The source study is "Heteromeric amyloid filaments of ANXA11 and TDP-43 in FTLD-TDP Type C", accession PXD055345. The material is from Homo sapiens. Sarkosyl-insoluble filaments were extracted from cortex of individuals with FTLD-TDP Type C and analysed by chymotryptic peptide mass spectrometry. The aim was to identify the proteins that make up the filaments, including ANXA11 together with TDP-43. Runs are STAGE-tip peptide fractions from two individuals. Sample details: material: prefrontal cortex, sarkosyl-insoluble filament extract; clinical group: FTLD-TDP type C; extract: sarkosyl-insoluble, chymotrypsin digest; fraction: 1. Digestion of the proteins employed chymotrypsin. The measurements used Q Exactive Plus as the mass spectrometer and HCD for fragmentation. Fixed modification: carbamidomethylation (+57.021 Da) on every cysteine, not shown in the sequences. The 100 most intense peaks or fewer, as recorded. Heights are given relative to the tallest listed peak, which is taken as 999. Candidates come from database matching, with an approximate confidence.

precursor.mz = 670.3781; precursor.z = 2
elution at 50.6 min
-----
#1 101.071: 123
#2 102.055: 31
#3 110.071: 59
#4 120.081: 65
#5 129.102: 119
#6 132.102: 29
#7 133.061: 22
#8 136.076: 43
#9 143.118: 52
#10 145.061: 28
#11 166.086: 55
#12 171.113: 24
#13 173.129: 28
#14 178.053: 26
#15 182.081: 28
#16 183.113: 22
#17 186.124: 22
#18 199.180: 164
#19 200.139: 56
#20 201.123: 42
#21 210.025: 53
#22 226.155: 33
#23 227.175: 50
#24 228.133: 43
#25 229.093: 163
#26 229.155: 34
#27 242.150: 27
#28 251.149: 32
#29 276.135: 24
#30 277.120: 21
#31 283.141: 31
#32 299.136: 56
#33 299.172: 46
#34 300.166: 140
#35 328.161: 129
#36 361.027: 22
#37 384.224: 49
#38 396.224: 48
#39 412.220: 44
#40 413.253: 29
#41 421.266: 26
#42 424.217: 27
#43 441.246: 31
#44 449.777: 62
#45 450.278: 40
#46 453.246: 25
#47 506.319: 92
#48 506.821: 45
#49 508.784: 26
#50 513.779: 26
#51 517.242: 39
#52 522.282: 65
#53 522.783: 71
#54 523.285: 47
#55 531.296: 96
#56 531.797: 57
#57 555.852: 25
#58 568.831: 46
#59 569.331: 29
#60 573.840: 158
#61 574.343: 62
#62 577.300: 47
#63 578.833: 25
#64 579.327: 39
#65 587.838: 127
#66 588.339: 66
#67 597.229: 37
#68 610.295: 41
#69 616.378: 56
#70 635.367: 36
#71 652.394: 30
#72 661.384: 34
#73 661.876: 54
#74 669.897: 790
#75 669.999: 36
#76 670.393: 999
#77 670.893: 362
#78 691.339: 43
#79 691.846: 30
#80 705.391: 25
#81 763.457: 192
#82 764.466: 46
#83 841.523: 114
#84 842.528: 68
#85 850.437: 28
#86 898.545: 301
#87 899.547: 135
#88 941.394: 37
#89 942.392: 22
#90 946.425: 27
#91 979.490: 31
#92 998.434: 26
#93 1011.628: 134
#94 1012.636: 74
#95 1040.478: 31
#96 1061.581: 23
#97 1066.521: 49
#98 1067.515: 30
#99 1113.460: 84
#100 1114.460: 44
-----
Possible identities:
1. IHRDLKPSNIF	99%
PTMs: none | Calculated monoisotopic mass: 1338.7408 Da | Source protein: Interferon-induced, double-stranded RNA-activated protein kinase (EIF2AK2, P19525) | Location: 411-421 | Taxon: Homo sapiens | Observed mass: 1338.742 Da | Residues whose order the peaks leave open: I1-H2, R3-D4, P7-N9
Peak identities: imm(H) (110.071), imm(F) (120.081), y1 (166.086), b2 (251.149), internal PSN (299.136), internal PSNI (412.220), b4 (522.282), b9-NH3(2+) (522.783), b9-NH3(2+)+i (523.285), b9(2+) (531.296), b9(2+)+i (531.797), y5 (577.300), b10-H2O(2+) (578.833), b10-NH3(2+) (579.327), b10(2+) (587.838), b10(2+)+i (588.339), b5 (635.367), prec-H2O(2+) (661.384), prec-NH3(2+) (661.876), y6 (705.391), b6 (763.457), b6+i (764.466), b9 (1061.581)